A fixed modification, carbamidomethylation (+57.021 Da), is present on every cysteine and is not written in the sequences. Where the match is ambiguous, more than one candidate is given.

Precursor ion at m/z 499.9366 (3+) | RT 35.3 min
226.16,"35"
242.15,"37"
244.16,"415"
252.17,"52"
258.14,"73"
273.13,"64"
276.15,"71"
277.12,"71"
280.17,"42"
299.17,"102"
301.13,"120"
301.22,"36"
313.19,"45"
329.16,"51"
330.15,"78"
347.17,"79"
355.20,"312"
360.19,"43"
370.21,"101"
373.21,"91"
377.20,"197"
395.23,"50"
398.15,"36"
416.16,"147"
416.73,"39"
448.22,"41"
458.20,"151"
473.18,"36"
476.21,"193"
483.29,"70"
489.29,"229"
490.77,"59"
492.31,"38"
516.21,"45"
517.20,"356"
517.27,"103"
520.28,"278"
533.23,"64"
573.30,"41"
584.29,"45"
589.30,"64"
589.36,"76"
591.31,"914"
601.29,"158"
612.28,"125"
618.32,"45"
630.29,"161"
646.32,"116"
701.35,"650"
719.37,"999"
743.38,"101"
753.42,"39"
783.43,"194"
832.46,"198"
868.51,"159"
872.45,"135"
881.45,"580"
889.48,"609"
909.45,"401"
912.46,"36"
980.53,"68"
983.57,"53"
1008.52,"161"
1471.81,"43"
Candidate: HYDTILS(-18.01)PVITEK (prob. 85%) / something else (prob. 15%)
Formula: C69H108N16O21
Calculated monoisotopic mass: 1496.7875 Da
Error: +0.3 ppm
Cleavages seen: 9 of 12
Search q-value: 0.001
Species: Caulobacter vibrioides
Precursor neutral mass: 1496.788 Da
Order taken from the database: H1-Y2, S7-P8, E12-K13
Ions assigned:
226.16,"35" = ?
242.15,"37" = ?
244.16,"415" = ?
252.17,"52" = ?
258.14,"73" = y2-H2O
273.13,"64" = a2
276.15,"71" = y2
277.12,"71" = ?
280.17,"42" = internal LS(-18.01)P
299.17,"102" = ?
301.13,"120" = b2
301.22,"36" = ?
313.19,"45" = ?
329.16,"51" = ?
330.15,"78" = ?
347.17,"79" = ?
355.20,"312" = ?
360.19,"43" = ?
370.21,"101" = ?
373.21,"91" = ?
377.20,"197" = y3
395.23,"50" = ?
398.15,"36" = b3-H2O
416.16,"147" = b3
416.73,"39" = ?
448.22,"41" = ?
458.20,"151" = ?
473.18,"36" = ?
476.21,"193" = ?
483.29,"70" = ?
489.29,"229" = ?
490.77,"59" = ?
492.31,"38" = ?
516.21,"45" = ?
517.20,"356" = b4
517.27,"103" = ?
520.28,"278" = ?
533.23,"64" = ?
573.30,"41" = ?
584.29,"45" = ?
589.30,"64" = ?
589.36,"76" = y5
591.31,"914" = ?
601.29,"158" = ?
612.28,"125" = b5-H2O
618.32,"45" = ?
630.29,"161" = b5
646.32,"116" = ?
701.35,"650" = ?
719.37,"999" = ?
743.38,"101" = b6
753.42,"39" = ?
783.43,"194" = ?
832.46,"198" = ?
868.51,"159" = y8
872.45,"135" = ?
881.45,"580" = a8
889.48,"609" = ?
909.45,"401" = b8
912.46,"36" = ?
980.53,"68" = ?
983.57,"53" = ?
1008.52,"161" = b9
1471.81,"43" = ?

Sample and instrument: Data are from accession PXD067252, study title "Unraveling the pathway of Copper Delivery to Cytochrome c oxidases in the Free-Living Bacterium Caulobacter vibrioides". The sample comes from Caulobacter vibrioides NA1000. Recorded for this sample: strain: NA1000; material: whole cells. Proteins were cut into peptides with trypsin. What were the spectra measured on? timsTOF Pro.